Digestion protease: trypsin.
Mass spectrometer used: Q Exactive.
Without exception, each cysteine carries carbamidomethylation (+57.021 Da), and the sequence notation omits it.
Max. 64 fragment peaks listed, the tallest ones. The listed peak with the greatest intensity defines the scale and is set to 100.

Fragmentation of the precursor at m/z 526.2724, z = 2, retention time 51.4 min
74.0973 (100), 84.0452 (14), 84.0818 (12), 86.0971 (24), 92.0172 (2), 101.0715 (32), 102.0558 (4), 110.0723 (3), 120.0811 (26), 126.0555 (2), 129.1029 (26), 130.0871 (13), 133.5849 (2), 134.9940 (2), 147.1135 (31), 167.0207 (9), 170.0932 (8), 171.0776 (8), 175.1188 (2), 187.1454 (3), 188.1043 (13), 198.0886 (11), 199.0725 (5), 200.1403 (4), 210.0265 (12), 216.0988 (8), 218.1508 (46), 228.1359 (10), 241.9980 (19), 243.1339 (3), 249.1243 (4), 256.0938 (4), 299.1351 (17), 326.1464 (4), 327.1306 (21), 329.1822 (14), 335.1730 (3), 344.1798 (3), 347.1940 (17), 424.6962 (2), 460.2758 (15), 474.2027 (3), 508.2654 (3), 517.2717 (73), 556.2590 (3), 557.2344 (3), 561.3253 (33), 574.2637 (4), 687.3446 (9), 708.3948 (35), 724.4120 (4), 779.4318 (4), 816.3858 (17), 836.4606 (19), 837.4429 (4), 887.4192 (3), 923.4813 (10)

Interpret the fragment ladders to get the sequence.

A neutral mass of 1050.530 Da follows from the precursor at m/z 526.2724 with charge 2+.

y series, C-terminal end first, starting from the mass of water plus a proton (19.018):
y1 147.1135: +128.0957 = K
y2 218.1508: +71.0373 = A
y3 347.1940: +129.0432 = E
y4 460.2758: +113.0818 = L/I
y5 561.3253: +101.0495 = T
y6 708.3948: +147.0695 = F
y7 779.4318: +71.0370 = A
y8 836.4606: +57.0288 = G
y9 923.4813: +87.0207 = S
From the last y ion to the intact peptide (MH+): 128.06 = Q

QSGAFTIEAK, calculated mass 1050.535 Da, is the peptide that was matched. These steps cannot tell L from I.

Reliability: 99%
Peak identities: {"147.1135": "y1", "218.1508": "y2", "347.1940": "y3", "460.2758": "y4", "561.3253": "y5", "708.3948": "y6", "779.4318": "y7", "836.4606": "y8", "923.4813": "y9", "216.0988": "b2", "129.1029": "y1-H2O", "130.0871": "y1-NH3", "200.1403": "y2-H2O", "329.1822": "y3-H2O", "198.0886": "b2-H2O", "199.0725": "b2-NH3", "256.0938": "b3-NH3", "326.1464": "b4-H2O", "327.1306": "b4-NH3", "474.2027": "b5-NH3", "574.2637": "b6-H2O", "687.3446": "b7-H2O", "816.3858": "b8-H2O", "101.0715": "a1", "188.1043": "a2", "517.2717": "prec-H2O 2+", "243.1339": "IE internal", "249.1243": "FT internal", "344.1798": "TIE internal", "84.0452": "Imm-E-H2O", "84.0818": "Imm-K-NH3", "86.0971": "Imm-L/I", "102.0558": "Imm-E", "120.0811": "Imm-F"}